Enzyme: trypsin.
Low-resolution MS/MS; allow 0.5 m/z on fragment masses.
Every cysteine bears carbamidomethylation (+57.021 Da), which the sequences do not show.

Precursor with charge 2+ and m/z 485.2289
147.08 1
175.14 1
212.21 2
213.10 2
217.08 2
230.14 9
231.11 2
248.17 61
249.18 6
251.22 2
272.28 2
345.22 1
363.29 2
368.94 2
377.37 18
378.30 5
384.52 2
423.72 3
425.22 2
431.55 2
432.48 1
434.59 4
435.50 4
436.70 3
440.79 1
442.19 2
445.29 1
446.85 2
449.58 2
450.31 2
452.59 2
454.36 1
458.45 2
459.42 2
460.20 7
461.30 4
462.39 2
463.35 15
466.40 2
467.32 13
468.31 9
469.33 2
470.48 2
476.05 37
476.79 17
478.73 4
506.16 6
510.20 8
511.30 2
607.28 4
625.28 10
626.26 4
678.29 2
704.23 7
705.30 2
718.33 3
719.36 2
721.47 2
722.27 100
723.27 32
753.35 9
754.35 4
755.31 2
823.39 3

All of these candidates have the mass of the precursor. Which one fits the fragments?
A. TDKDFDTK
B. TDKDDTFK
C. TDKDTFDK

(A)
Per candidate, the matched b and y ions number 15 for A, 11 for B and 11 for C.

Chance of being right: 99%
Marked peaks:
- 248.17: y2
- 510.20: y4
- 625.28: y5
- 753.35: y6
- 377.37: y6 2+
- 217.08: b2
- 460.20: b4
- 722.27: b6
- 823.39: b7
- 230.14: y2-H2O
- 442.19: b4-H2O
- 704.23: b6-H2O
- 476.05: precursor-H2O 2+
- 511.30: y4 13C
- 626.26: y5 13C
- 723.27: b6 13C
- 754.35: y6 13C